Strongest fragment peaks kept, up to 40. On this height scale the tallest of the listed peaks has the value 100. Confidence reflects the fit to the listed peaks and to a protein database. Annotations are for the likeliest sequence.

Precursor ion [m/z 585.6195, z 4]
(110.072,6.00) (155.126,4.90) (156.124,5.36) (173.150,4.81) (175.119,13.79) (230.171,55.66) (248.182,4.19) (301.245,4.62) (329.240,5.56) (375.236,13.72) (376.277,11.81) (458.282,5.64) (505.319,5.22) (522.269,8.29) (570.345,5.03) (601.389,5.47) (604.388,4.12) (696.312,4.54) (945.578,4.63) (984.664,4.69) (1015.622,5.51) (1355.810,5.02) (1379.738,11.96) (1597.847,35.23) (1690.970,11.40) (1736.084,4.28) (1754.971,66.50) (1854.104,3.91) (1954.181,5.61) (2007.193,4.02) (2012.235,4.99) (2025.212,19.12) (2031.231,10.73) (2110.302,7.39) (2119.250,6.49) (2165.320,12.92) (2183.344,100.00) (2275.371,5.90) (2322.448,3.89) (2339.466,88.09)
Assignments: y1 +K(tmt) = 376.277, y2 +E = 505.319, y3 +V = 604.388, y7 = 1355.810, b1 +(tmt)-V = 329.240, b5 = 984.664, b9 = 1736.084, a1 = 301.245, precursor = 2339.466, H immonium = 110.072, intact tag = 230.171
Sequence: (tmt)-VANLK(tmt)HK(tmt)EQVEK(tmt) - good, 90%
Mods: a TMT 6/10/11-plex tag on the N-terminus, a TMT 6/10/11-plex tag on K5, a TMT 6/10/11-plex tag on K7 and a TMT 6/10/11-plex tag on K12 | Elemental formula: C94[13C]16H187N23[15N]4O27 | Monoisotopic mass: 2338.4508 Da | Mass error: -0.8 ppm | Intensity explained: 33% | Bond coverage: 5 of 11 | Protein match: ELKS/Rab6-interacting/CAST family member 1 (ERC1, Q8IUD2) | Residues: 793-804 | Taxon: Homo sapiens | Observed mass: 2338.449 Da

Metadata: organism=Homo sapiens. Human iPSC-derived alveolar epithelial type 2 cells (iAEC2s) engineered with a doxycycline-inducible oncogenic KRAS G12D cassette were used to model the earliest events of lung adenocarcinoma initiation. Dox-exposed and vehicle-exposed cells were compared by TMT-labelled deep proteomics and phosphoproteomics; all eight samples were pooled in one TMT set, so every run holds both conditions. Conditions of this sample: strain: iPSC line with NKX2-1 GFP and SFTPC tdTomato reporters; material: iPSC-derived alveolar epithelial type 2 cells; genotype: doxycycline-inducible KRAS G12D in AAVS1; extract: whole proteome; tmt mix: doxycycline vs vehicle. Protease used: trypsin. Source instrument: Q Exactive HF-X. Charge deconvolution was applied to those fragments whose charge was readable.